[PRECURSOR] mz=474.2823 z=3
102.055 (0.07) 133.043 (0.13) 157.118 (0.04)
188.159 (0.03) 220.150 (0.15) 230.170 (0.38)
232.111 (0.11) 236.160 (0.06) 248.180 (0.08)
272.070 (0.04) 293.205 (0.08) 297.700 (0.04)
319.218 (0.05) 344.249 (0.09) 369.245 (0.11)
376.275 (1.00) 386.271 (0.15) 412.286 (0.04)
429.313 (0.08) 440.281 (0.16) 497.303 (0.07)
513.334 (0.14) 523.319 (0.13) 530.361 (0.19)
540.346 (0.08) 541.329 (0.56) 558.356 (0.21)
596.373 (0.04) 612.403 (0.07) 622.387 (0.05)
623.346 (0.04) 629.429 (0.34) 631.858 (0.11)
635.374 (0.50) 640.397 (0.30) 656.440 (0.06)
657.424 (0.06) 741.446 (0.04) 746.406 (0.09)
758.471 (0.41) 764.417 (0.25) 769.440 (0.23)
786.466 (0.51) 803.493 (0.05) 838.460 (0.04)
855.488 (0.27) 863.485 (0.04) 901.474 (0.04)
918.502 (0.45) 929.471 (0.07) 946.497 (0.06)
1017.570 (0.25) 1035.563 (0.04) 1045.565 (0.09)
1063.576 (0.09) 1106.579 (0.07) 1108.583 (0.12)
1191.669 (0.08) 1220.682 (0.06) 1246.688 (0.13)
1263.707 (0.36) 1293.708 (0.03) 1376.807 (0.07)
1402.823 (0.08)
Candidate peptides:
- (tmt)-RATVEC(cam)VK(tmt), probability 0.99
Theoretical neutral mass: 1419.8274 Da
Precursor mass error: -1.6 ppm
Matched intensity: 70%
Bond coverage: 6 of 7
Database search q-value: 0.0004
Protein match: Cold shock domain-containing protein E1 (Csde1, Q91W50)
Residues: 675-682
Precursor neutral mass: 1419.825 Da
Marked peaks: 376.275 is y1, 541.329 is b3-NH3, 786.466 is b5, 635.374 is y3, 918.502 is a6, 758.471 is a5, 230.170 is tag ion, 629.429 is a4, 640.397 is b4-NH3, 764.417 is y4, 1017.570 is a7, 769.440 is b5-NH3, 558.356 is b3, 530.361 is a3, 440.281 is b2-NH3, 386.271 is b1, 220.150 is b2-H2O++, 133.043 is imm. C(cam), 746.406 is y4-H2O, 1045.565 is b7, 429.313 is a2, 540.346 is b3-H2O, 929.471 is b6-NH3, 102.055 is imm. E, 657.424 is b4, 946.497 is b6, 863.485 is y5, 1035.563 is y7

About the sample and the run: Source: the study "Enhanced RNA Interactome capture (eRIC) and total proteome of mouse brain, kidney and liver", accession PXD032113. The sample was obtained from Mus musculus. Recorded for this sample: strain: C57BL/6J; genotype: wild type. The digesting enzyme was trypsin. Spectrometer: Orbitrap Fusion Lumos.